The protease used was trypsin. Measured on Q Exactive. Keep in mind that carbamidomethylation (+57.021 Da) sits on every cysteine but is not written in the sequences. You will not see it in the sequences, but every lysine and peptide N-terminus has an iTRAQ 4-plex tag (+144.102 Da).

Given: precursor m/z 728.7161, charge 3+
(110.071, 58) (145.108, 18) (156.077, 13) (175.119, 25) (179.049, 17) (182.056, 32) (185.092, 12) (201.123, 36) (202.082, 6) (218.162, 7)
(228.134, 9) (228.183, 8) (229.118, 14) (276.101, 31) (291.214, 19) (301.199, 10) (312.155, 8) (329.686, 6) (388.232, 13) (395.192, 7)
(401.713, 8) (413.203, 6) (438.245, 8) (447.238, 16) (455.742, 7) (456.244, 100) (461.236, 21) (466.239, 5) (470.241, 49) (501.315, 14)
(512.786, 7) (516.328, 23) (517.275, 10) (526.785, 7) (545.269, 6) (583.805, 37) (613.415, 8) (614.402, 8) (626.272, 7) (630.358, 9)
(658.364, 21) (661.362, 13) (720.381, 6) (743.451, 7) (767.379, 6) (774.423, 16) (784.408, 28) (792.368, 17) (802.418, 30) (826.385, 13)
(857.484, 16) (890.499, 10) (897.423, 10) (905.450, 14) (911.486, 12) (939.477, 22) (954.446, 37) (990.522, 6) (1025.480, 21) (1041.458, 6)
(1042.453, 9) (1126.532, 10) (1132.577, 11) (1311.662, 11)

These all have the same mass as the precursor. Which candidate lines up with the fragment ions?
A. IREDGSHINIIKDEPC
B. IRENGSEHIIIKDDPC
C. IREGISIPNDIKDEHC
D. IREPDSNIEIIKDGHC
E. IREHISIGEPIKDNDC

A: IREDGSHINIIKDEPC. The b and y ion matches total 14 for A, 2 for B, 1 for C, 1 for D and 1 for E.

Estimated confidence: 0.99
Labelled peaks: [(110.071, "Imm-H"), (145.108, "tag ion"), (179.049, "y1"), (276.101, "y2"), (329.686, "b4^2+"), (401.713, "b6^2+"), (461.236, "b7-H2O^2+"), (470.241, "b7^2+"), (501.315, "int. IKD"), (517.275, "int. KDE"), (526.785, "b8^2+"), (583.805, "b9^2+"), (613.415, "int. NIIK"), (614.402, "int. IIKD"), (630.358, "int. IKDE"), (658.364, "b4"), (774.423, "a6"), (784.408, "b6-H2O"), (792.368, "y5"), (802.418, "b6"), (890.499, "b13^2+"), (905.450, "y6"), (911.486, "a7"), (939.477, "b7"), (1132.577, "y8")]